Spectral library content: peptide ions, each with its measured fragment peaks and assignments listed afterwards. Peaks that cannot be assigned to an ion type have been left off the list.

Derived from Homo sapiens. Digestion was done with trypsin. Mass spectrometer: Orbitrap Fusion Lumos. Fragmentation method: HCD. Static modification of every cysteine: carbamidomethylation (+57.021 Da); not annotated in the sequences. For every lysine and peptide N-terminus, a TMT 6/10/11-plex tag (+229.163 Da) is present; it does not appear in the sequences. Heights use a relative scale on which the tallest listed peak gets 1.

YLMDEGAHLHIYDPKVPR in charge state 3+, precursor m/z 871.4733
110.071 | 0.37 imm H
175.118 | 0.06 y1
223.155 | 0.07 internal-HL-CO
230.170 | 0.28 cleaved tag
251.149 | 0.06 internal-HL
272.171 | 0.07 y2
393.232 | 0.07 b1
413.280 | 0.51 y5++
506.317 | 0.08 b2
554.386 | 0.05 internal-PKV
573.778 | 0.32 b8++
630.317 | 0.11 b9++
637.360 | 0.06 b3
677.394 | 0.12 y9++
698.844 | 0.09 b10++
733.936 | 0.05 y10++
752.385 | 0.16 b4
808.531 | 0.06 y5-NH3
825.551 | 1.00 y5
881.422 | 0.08 b5
894.434 | 0.11 b13++
938.447 | 0.11 b6
981.494 | 0.07 a7
1009.485 | 0.39 b7
1103.636 | 0.15 y7
1146.549 | 0.14 b8
1216.724 | 0.07 y8
1217.721 | 0.07 y8 isotope
1259.620 | 0.06 b9
1353.777 | 0.11 y9
Match confidence: firm, 99%

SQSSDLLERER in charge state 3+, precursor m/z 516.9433
158.092 | 0.04 y1-NH3
175.118 | 0.37 y1
230.170 | 0.23 cleaved tag
230.634 | 0.23 y3++
286.149 | 0.03 y2-H2O
304.160 | 0.08 y2
317.202 | 0.09 b1
351.699 | 0.07 y5++
408.240 | 1.00 y6++
443.236 | 0.10 y3-NH3
445.261 | 0.18 b2
460.266 | 0.03 y3
510.941 | 0.09 prec-H2O+++
514.281 | 0.05 b3-H2O
532.291 | 0.13 b3
552.791 | 0.04 y9++
572.278 | 0.36 y4-NH3
589.306 | 0.06 y4
601.315 | 0.04 b4-H2O
608.303 | 0.04 y10-NH3++
616.814 | 0.05 y10++
619.322 | 0.07 b4
623.334 | 0.07 b9++
685.363 | 0.31 y5-NH3
687.852 | 0.11 b10++
702.389 | 0.05 y5
716.335 | 0.06 b5-H2O
734.350 | 0.93 b5
798.445 | 0.07 y6-NH3
847.435 | 0.16 b6
913.467 | 0.05 y7-NH3
1087.537 | 0.07 y9-NH3
1089.561 | 0.05 b8
Match confidence: firm, 99%

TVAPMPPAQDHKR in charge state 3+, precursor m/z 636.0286
175.118 | 0.35 y1
230.170 | 0.71 cleaved tag
303.223 | 0.17 a1
331.218 | 0.45 b1
335.222 | 0.57 y3++
402.291 | 0.17 a2
430.287 | 0.55 b2
473.329 | 0.12 a3
501.323 | 1.00 b3
509.235 | 0.24 internal-PPAQD
532.298 | 0.07 y7-NH3++
540.807 | 0.10 y7++
580.827 | 0.20 y8-NH3++
589.335 | 0.61 y8++
589.838 | 0.74 y8++ isotope
598.375 | 0.14 b4
652.412 | 0.08 y3-NH3
669.436 | 0.29 y3
701.421 | 0.19 a5
703.385 | 0.14 y10++
729.417 | 0.50 b5
738.905 | 0.10 y11++
983.565 | 0.07 y6
1063.592 | 0.08 y7-NH3
1080.605 | 0.28 y7
1160.647 | 0.09 y8-NH3
1177.663 | 0.28 y8
1178.664 | 0.36 y8 isotope
1405.755 | 0.12 y10
1406.761 | 0.16 y10 isotope
Match confidence: firm, 99%

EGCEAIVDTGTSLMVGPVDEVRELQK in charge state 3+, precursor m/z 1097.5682
230.170 | 0.88 cleaved tag
359.215 | 0.30 b1
376.276 | 0.39 y1
416.236 | 0.11 b2
501.318 | 0.32 y6++
504.332 | 0.19 y2
565.841 | 0.61 y7++
576.262 | 0.22 b3
617.417 | 0.15 y3
705.308 | 0.53 b4
721.415 | 0.18 y10++
721.919 | 0.19 y10++ isotope
746.454 | 0.18 y4
749.925 | 0.50 y11++
750.429 | 0.55 y11++ isotope
776.345 | 1.00 b5
799.451 | 0.20 y12++
861.437 | 0.21 a6
889.427 | 0.95 b6
988.498 | 0.57 b7
1094.600 | 0.26 y18++
1103.523 | 0.76 b8
1130.662 | 0.15 y7
1204.580 | 0.18 b9
1441.817 | 0.21 y10
1498.844 | 0.43 y11
Match confidence: firm, 99%

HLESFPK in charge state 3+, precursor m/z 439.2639
110.071 | 0.10 imm H
120.081 | 0.55 imm F
184.118 | 0.04 b1++
230.170 | 0.52 cleaved tag
237.168 | 0.25 y2++
240.660 | 0.03 b2++
305.182 | 0.15 b3++
330.166 | 0.02 internal-LES
339.235 | 0.08 a1
339.693 | 0.13 b4-H2O++
348.698 | 0.10 b4++
367.230 | 0.64 b1
376.276 | 0.59 y1
452.317 | 0.03 a2
473.329 | 1.00 y2
480.313 | 0.21 b2
581.362 | 0.03 a3
609.355 | 0.20 b3
620.398 | 0.02 y3
668.391 | 0.07 a4
678.376 | 0.15 b4-H2O
696.387 | 0.17 b4
707.427 | 0.03 y4
Match confidence: firm, 99%